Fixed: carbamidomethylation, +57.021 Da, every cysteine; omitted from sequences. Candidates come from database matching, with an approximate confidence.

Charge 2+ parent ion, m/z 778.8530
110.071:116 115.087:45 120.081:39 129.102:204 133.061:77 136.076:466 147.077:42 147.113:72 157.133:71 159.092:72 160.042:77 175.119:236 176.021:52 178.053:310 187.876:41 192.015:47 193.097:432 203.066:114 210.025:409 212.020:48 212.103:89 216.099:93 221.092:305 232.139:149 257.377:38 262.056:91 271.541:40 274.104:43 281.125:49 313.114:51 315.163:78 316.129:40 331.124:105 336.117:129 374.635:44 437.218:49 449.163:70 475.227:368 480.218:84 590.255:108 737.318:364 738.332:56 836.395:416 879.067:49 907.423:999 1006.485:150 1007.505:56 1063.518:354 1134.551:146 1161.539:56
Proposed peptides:
1. GYDSAGVAVFDNEGR (confidence 99%)
Modified residues: none | Monoisotopic mass: 1555.6903 Da | Error: +0.7 ppm | Matched intensity: 66% | Bond coverage: 12 of 14 | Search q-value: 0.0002 | Measured neutral mass: 1555.691 Da | Order not shown by the fragments: G1-Y2, N12-E13
Assigned peaks: 120.081 = Imm-F; 136.076 = Imm-Y; 175.119 = y1; 193.097 = a2; 203.066 = int(DS); 216.099 = int(SAG); 221.092 = b2; 232.139 = y2; 274.104 = int(DSA); 331.124 = int(DSAG); 336.117 = b3; 475.227 = y4; 590.255 = y5; 737.318 = y6; 836.395 = y7; 907.423 = y8; 1006.485 = y9; 1063.518 = y10; 1134.551 = y11

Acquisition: Protein digestion was performed with trypsin. MS instrument: Orbitrap Fusion. Note that fragments of known charge are reported as if singly charged.